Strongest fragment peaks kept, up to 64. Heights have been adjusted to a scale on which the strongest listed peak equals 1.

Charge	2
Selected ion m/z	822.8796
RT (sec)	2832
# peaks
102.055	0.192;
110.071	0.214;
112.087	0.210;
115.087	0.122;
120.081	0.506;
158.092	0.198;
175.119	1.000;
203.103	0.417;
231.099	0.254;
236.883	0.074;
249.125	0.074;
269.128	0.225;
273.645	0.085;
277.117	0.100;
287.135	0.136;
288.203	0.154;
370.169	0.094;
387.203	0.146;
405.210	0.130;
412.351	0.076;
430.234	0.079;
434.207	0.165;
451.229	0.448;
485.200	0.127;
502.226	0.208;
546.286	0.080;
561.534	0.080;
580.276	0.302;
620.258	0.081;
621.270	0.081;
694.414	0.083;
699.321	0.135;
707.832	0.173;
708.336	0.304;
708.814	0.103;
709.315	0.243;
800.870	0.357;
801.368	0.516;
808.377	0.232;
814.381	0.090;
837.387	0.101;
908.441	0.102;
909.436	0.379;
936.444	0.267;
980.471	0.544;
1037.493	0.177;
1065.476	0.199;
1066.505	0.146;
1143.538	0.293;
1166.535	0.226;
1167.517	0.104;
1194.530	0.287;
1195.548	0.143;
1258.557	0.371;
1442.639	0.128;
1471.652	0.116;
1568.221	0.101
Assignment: TERDYATVEEFER, 99%
Modified residues: none; Molecular formula: C70H105N19O27; Calculated monoisotopic mass: 1643.7427 Da; Explained intensity: 70%; Cleavages seen: 10 of 12; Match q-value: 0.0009
Peaks accounted for: y1 175.119 | y3 451.229 | y4 580.276 | y5 709.315 | y6 808.377 | y7 909.436 | y8 980.471 | y9 1143.538 | y10 1258.557 | y11++ 707.832 | b2 231.099 | b3 387.203 | b4 502.226 | b7 837.387 | b8 936.444 | b9 1065.476 | b10 1194.530 | y1-NH3 158.092 | y2-NH3 287.135 | y3-NH3 434.207 | y10-NH3++ 621.270 | y11-NH3++ 699.321 | b3-NH3 370.169 | b4-NH3 485.200 | a2 203.103 | a9 1037.493 | a10 1166.535 | p-NH3++ 814.381 | EF-CO internal 249.125 | EF internal 277.117 | Imm-E 102.055 | Imm-R-NH3 112.087 | Imm-F 120.081

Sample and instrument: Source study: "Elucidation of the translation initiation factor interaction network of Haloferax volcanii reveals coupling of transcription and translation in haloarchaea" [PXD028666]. Taxonomy: Haloferax volcanii. Recorded for this sample: material: cytoplasmic extract, nickel affinity eluate; extract: His6-tag co-affinity isolation, tryptic digest. The proteins had been digested by trypsin. Fragment spectra were generated by HCD and measured on LTQ Orbitrap Velos.